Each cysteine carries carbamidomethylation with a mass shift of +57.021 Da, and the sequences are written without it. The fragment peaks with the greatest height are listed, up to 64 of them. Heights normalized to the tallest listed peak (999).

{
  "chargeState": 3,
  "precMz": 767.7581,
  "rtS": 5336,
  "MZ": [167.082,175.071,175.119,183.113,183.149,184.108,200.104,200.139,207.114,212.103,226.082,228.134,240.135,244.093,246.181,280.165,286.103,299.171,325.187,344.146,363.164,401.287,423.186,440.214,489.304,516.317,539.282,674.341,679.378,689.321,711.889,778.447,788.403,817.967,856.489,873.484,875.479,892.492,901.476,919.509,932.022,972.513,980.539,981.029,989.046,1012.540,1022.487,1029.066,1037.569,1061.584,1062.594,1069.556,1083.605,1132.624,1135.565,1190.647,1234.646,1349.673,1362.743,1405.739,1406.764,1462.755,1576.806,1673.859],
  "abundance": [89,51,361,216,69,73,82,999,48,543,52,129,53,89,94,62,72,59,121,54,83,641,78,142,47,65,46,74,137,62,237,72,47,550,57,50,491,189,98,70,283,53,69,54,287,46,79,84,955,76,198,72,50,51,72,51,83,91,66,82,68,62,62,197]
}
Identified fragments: 175.119 -> y1 +R, 401.287 -> y3 +IL, 516.317 -> y4 +D, 679.378 -> y5 +Y, 778.447 -> y6 +V, 892.492 -> y7 +N, 1062.594 -> y9 +GI, 1190.647 -> y10 +Q, 875.479 -> y15++, 932.022 -> y16++ +I, 989.046 -> y17++ +N, 1037.569 -> y18++ +P, 228.134 -> b2 +NI, 325.187 -> b3 +P, 689.321 -> b6 +NID[+21.9819], 901.476 -> b8 +VL, 1029.066 -> y18-NH3++, 200.139 -> a2, 873.484 -> a8, 184.108 -> internal-PN-CO, 212.103 -> internal-PN, 299.171 -> internal-IQG
First choice: NIPNIDVLPIQGINVYDILR with a sodium ion in place of a proton (+21.982 Da); the site is not settled
Posterior probability: 90%
Protein match: Large ribosomal subunit protein uL4 (rplD, A0A1I7NCW4)
Residues: 168-187
Observed mass: 2300.252 Da

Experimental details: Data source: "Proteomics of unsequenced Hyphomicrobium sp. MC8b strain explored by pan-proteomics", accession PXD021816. Taxonomy: Hyphomicrobium sp. MC8b. Sample conditions: strain: MC8b; material: cells; medium: mineral minimal medium; time: exponential phase; genome: PRJEB40967. Digestion: trypsin. Data were collected on Q Exactive HF.